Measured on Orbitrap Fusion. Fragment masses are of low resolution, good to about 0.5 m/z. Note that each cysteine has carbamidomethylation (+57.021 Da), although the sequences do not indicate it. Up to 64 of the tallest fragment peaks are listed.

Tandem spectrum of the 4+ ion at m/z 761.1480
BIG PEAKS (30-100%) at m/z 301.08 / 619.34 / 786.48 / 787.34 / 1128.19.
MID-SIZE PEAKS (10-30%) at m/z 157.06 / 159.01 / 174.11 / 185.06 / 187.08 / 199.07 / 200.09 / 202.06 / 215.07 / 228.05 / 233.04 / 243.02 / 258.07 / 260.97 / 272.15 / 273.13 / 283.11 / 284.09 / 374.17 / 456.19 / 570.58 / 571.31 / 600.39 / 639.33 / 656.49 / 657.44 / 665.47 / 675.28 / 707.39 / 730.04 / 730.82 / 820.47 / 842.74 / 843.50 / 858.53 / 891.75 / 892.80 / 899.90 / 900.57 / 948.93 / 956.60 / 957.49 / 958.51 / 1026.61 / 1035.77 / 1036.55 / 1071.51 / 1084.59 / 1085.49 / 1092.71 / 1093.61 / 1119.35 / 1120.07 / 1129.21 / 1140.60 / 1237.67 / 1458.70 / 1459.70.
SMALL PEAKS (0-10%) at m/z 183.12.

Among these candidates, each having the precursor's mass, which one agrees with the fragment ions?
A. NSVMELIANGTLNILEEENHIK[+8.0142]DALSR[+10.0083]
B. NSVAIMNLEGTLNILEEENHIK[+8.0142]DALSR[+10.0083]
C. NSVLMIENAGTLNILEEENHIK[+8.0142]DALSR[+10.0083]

The peptide is NSVMELIANGTLNILEEENHIK[+8.0142]DALSR[+10.0083] (A). Number of matched b and y ions: 23 for A, 20 for B and 21 for C.

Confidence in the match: confident
Peak assignments:
  185.06 y1
  272.15 y2
  456.19 y4
  571.31 y5
  707.39 y6
  820.47 y7
  957.49 y8
  1071.51 y9
  665.47 y11^2+
  1458.70 y12
  730.04 y12^2+
  786.48 y13^2+
  899.90 y15^2+
  956.60 y16^2+
  1035.77 y18^2+
  1092.71 y19^2+
  1128.19 y20^2+
  202.06 b2
  301.08 b3
  1026.61 y18-H2O^2+
  283.11 b3-H2O
  174.11 a2
  273.13 a3
  958.51 y8 M+1
  1459.70 y12 M+1